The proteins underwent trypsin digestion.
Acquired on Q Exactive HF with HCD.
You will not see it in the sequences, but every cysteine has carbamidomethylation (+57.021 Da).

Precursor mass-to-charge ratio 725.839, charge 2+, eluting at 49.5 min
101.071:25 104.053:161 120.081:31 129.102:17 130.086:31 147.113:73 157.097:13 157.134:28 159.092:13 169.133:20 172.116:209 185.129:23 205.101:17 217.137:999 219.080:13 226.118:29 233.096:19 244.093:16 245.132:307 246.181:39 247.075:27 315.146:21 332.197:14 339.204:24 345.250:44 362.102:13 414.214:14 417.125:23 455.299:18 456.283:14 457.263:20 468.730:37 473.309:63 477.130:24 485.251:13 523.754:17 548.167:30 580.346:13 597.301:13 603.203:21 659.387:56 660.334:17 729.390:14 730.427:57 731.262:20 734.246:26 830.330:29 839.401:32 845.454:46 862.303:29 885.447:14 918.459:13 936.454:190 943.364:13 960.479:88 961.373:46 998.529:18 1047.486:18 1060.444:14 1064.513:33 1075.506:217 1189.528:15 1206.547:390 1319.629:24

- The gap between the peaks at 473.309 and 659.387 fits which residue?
  The residue mass of tryptophan (W) is 186.079, which matches the gap of 186.078.

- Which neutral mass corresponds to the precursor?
  That works out to 1449.663 Da: (m/z − 1.00728) × 2.

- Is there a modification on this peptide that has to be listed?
  Negative.

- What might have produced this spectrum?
    MIMDDDAWQVVK (0.99)

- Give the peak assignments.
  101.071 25 Q immonium
104.053 161 M immonium
120.081 31 unassigned
129.102 17 y1-H2O
130.086 31 y1-NH3
147.113 73 y1
157.097 13 unassigned
157.134 28 unassigned
159.092 13 W immonium
169.133 20 unassigned
172.116 209 unassigned
185.129 23 unassigned
205.101 17 unassigned
217.137 999 a2
219.080 13 int MD-CO
226.118 29 unassigned
233.096 19 unassigned
244.093 16 unassigned
245.132 307 b2
246.181 39 y2
247.075 27 int MD
315.146 21 int WQ
332.197 14 unassigned
339.204 24 unassigned
345.250 44 y3
362.102 13 int MDD
414.214 14 int WQV
417.125 23 int DDDA
455.299 18 y4-H2O
456.283 14 y4-NH3
457.263 20 unassigned
468.730 37 unassigned
473.309 63 y4
477.130 24 int MDDD
485.251 13 int AWQV
523.754 17 unassigned
548.167 30 unassigned
580.346 13 unassigned
597.301 13 unassigned
603.203 21 unassigned
659.387 56 y5
660.334 17 unassigned
729.390 14 unassigned
730.427 57 y6
731.262 20 unassigned
734.246 26 unassigned
830.330 29 unassigned
839.401 32 unassigned
845.454 46 y7
862.303 29 unassigned
885.447 14 unassigned
918.459 13 unassigned
936.454 190 unassigned
943.364 13 unassigned
960.479 88 y8
961.373 46 unassigned
998.529 18 unassigned
1047.486 18 unassigned
1060.444 14 unassigned
1064.513 33 unassigned
1075.506 217 y9
1189.528 15 y10-NH3
1206.547 390 y10
1319.629 24 y11

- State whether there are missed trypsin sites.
  No, none.